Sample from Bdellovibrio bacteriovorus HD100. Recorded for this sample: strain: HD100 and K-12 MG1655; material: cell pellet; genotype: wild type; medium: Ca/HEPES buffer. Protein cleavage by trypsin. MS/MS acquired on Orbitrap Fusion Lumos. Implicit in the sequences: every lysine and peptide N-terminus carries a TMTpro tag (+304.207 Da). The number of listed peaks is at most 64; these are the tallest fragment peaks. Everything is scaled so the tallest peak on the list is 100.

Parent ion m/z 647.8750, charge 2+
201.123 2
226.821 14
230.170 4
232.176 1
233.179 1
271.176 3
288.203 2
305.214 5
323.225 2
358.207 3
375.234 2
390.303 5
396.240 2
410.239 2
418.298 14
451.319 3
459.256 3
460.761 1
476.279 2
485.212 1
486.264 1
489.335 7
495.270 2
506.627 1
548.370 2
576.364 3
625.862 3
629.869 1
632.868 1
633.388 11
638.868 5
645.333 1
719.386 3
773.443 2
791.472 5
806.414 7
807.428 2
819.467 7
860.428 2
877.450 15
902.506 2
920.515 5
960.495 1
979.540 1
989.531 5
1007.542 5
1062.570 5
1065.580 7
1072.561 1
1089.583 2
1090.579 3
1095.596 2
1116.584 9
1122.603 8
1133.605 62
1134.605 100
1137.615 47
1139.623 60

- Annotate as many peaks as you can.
    288.203 y2 +LR
  375.234 y3 +S
  476.279 y4 +T
  719.386 y6 +GW
  806.414 y7 +S
  877.450 y8 +A
  418.298 b1 +L
  489.335 b2 +A
  576.364 b3 +S
  633.388 b4 +G
  819.467 b5 +W
  920.515 b6 +T
  1007.542 b7 +S
  271.176 y2-NH3
  358.207 y3-NH3
  459.256 y4-NH3
  645.333 y5-NH3
  860.428 y8-NH3
  902.506 b6-H2O
  989.531 b7-H2O
  390.303 a1
  548.370 a3
  791.472 a5
  638.868 p-H2O^2
  305.214 cleaved tag

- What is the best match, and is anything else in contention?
  LASGWTSLR 0.99

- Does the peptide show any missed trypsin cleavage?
  No site was missed.

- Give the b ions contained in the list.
  b1, b2, b3, b4, b5, b6 and b7.

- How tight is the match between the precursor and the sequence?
  The deviation from the calculated m/z of 647.8756 is -0.9 ppm.

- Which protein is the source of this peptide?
  Twitching motility protein PilT (B9G79_11290, A0A1Z3N9F6), residues 30 to 38 (other genes whose proteins hold it: 1).